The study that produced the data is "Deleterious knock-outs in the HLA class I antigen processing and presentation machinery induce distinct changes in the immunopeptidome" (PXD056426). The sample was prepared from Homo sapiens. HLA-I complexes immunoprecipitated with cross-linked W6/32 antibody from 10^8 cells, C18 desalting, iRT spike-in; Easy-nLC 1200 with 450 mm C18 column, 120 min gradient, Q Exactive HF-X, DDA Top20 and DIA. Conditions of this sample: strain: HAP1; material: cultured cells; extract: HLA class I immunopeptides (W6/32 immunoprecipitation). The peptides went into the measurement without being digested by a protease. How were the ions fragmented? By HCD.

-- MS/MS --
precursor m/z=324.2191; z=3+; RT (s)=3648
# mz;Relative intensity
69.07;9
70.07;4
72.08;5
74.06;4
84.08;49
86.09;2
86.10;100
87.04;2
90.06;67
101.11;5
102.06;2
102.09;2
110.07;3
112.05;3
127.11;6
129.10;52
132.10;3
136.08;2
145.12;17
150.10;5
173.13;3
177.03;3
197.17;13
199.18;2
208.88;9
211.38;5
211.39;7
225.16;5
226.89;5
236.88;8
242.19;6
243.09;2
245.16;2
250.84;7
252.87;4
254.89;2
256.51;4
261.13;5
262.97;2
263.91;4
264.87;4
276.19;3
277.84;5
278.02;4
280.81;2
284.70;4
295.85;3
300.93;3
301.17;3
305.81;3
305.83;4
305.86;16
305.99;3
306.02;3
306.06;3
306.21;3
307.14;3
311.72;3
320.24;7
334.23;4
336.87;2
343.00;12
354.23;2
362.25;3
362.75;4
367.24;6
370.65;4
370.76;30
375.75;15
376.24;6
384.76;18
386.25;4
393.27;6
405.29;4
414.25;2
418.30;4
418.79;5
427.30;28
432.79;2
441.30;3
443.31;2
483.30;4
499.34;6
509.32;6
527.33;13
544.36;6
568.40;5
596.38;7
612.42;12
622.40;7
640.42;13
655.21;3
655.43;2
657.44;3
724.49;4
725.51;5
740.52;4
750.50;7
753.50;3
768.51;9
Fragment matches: 90.06 (y1+ +A), 242.19 (b2+ +KL), 568.40 (b5+ +LGR), 284.70 (b5++), 334.23 (b6++ +V), 768.51 (b7+ +T), 384.76 (b7++), 441.30 (b8++ +I), 225.16 (b2-NH3+), 276.19 (b5-NH3++), 750.50 (b7-H2O+), 375.75 (b7-H2O++), 376.24 (b7-NH3++), 101.11 (a1+), 740.52 (a7+), 414.25 (internal GRVT), 72.08 (imm(V)), 74.06 (imm(T)), 84.08 (imm(K-NH3)), 86.10 (imm(L/I))
Hits: {"KLLGRVTIA": "99%"}
Mods: none | Theoretical neutral mass: 969.6335 Da | Precursor mass error: +2.0 ppm | Intensity explained: 40%